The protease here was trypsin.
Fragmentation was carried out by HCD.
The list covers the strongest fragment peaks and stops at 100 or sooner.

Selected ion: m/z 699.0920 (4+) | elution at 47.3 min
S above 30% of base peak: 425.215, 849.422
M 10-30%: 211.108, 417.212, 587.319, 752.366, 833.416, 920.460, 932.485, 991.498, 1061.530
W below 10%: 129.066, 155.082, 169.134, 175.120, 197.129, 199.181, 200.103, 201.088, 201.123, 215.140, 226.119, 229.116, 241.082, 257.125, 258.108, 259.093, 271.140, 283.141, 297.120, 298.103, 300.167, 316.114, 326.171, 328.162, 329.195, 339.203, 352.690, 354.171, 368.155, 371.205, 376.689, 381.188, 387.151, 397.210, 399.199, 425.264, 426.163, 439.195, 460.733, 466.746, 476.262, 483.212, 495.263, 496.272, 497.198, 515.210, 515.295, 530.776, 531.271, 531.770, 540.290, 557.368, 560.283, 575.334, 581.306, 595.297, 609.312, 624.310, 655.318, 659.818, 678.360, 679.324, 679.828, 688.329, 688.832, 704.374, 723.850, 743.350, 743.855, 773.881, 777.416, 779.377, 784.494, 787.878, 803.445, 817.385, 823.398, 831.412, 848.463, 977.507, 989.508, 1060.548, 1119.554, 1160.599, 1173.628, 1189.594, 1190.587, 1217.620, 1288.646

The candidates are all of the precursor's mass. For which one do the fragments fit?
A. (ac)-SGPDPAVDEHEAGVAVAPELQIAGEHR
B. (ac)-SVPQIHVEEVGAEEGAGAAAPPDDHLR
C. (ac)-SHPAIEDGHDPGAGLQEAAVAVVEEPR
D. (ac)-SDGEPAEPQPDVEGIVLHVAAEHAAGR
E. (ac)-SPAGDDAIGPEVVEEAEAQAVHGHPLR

Which one? B, (ac)-SVPQIHVEEVGAEEGAGAAAPPDDHLR. Count of matched b and y ions: 1 for A, 34 for B, 1 for C, 2 for D and 3 for E.

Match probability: 99%
Annotation: 129.066 int(GA); 169.134 int(VP-CO); 175.120 y1; 197.129 int(VP); 200.103 int(AGA); 201.088 int(AE); 201.123 a2; 211.108 b2-H2O; 226.119 int(PQ); 229.116 b2; 241.082 int(EE-H2O); 257.125 int(GAGA); 258.108 int(GAE); 259.093 int(EE); 271.140 int(AGAA); 298.103 int(EEG-H2O); 316.114 int(EEG); 326.171 b3; 328.162 y5^2+; 339.203 int(PQI); 352.690 b6^2+; 376.689 y6^2+; 387.151 int(GAEE); 425.215 y7^2+; 425.264 y3; 460.733 y8^2+; 466.746 b8^2+; 476.262 int(PQIH); 531.271 b9^2+; 531.770 y10^2+; 540.290 y4; 560.283 y11^2+; 575.334 int(PQIHV); 609.312 b11^2+; 624.310 y13^2+; 655.318 y5; 679.828 y14-H2O^2+; 688.832 y14^2+; 704.374 b6; 752.366 y6; 773.881 b14^2+; 803.445 b7; 817.385 y17^2+; 823.398 y24^3+; 831.412 y7-H2O; 849.422 y7; 920.460 y8; 932.485 b8; 991.498 y9; 1061.530 b9; 1119.554 y11; 1160.599 b10; 1190.587 y12; 1217.620 b11; 1288.646 b12